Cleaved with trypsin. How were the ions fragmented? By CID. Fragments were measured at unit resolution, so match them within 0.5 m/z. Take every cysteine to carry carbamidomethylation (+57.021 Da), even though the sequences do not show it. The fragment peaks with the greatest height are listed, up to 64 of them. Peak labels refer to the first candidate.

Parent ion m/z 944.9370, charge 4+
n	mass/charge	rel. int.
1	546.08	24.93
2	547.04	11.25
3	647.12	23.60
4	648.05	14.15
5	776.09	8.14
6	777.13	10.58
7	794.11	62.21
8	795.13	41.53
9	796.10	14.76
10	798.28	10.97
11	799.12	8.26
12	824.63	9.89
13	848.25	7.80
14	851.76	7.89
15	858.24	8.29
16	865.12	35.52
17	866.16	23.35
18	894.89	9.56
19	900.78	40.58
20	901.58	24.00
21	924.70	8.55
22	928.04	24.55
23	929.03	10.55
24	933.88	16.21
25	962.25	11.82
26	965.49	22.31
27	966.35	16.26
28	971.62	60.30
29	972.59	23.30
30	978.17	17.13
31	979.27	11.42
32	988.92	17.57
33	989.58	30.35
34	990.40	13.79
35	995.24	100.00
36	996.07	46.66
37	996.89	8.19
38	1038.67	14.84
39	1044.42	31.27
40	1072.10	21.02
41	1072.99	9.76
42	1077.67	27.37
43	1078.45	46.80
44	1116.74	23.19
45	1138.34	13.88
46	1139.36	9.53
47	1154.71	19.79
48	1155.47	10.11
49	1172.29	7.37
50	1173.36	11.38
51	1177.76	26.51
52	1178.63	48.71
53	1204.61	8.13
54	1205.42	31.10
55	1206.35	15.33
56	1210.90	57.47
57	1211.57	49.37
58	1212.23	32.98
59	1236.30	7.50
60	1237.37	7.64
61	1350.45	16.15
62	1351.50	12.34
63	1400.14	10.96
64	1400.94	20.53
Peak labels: 546.08 -> y5, 547.04 -> y5 isotope, 647.12 -> y6, 776.09 -> y7-H2O, 777.13 -> y7-NH3, 794.11 -> y7, 795.13 -> y7 isotope, 798.28 -> b14²⁺, 824.63 -> b21³⁺, 848.25 -> y8-NH3, 865.12 -> y8, 866.16 -> y8 isotope, 900.78 -> b23³⁺, 971.62 -> b25³⁺, 978.17 -> y9 or b8-H2O, 995.24 -> b26³⁺, 1154.71 -> b20²⁺, 1210.90 -> b32³⁺, 1236.30 -> b21²⁺, 1350.45 -> b23²⁺, 1400.14 -> b24²⁺
Proposed peptide: LCHM[Oxidation]TLSHDNTGPDPSWDVEYVEVIAFTDNAVK - 0.90
PTMs: oxidation on M4
Chemical formula: C165H246N42O56S2
Calculated monoisotopic mass: 3775.7134 Da
Intensity explained: 42%
Cleavages seen: 10 of 32
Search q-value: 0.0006